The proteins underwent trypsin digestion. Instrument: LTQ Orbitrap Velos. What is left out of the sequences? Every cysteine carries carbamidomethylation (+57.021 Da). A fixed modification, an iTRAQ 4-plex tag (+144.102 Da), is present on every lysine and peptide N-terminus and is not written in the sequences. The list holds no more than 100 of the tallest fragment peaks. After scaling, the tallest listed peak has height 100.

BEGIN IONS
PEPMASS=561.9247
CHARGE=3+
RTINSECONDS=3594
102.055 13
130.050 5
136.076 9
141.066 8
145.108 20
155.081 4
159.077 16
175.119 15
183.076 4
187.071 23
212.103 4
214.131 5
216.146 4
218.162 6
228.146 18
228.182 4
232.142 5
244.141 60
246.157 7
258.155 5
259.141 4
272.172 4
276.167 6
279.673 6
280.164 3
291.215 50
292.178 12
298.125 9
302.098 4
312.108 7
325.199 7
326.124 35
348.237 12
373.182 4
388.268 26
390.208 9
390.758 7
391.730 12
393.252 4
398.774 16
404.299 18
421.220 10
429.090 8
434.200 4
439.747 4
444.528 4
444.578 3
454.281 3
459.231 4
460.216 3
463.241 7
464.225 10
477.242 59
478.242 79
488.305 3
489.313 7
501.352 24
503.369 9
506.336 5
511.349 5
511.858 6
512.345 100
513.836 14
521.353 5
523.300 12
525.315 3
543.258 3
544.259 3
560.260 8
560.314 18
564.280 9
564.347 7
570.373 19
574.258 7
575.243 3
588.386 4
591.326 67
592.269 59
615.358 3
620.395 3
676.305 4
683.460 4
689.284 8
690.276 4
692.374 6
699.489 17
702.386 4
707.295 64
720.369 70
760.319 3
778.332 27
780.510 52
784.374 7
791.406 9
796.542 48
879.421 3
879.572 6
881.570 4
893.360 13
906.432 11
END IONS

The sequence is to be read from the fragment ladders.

The precursor is at m/z 561.9247, its charge is 3+, and its neutral mass is 1682.752 Da.

y series, C-terminal residue first, counted from water plus a proton (19.018):
y1 175.119: +156.101 = R
y2 276.167: +101.048 = T
y3 390.208: +114.041 = N
y4 477.242: +87.034 = S
y5 592.269: +115.027 = D
y6 707.295: +115.026 = D
y7 778.332: +71.037 = A
y8 893.360: +115.028 = D
From the last y ion to the whole peptide (MH+): 790.40 = an unresolved gap

We read the b series from the N-terminus, starting from a proton (1.007):
b1 292.178: +291.171 = F with the terminal +144.10
b2 421.220: +129.042 = E
b3 478.242: +57.022 = G
b4 591.326: +113.084 = L/I
b5 720.369: +129.043 = E
b6 791.406: +71.037 = A
b7 906.432: +115.026 = D

FEGLEADADDSNTR is the matched peptide, and its calculated mass is 1682.751 Da. Telling L from I takes more than these masses.

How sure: 99%
Explained peaks:
ion	m/z
immonium E	102.055
tag ion	145.108
y1	175.119
y2-H2O	258.155
y2-NH3	259.141
y2	276.167
b1	292.178
int(DAD)	302.098
y3-NH3	373.182
y3	390.208
b2	421.220
y4-H2O	459.231
y4-NH3	460.216
y4	477.242
b3	478.242
y5-H2O	574.258
y5-NH3	575.243
b4	591.326
y5	592.269
y6-H2O	689.284
y6-NH3	690.276
a5	692.374
y6	707.295
b5	720.369
y7-H2O	760.319
y7	778.332
b6	791.406
y8	893.360
b7	906.432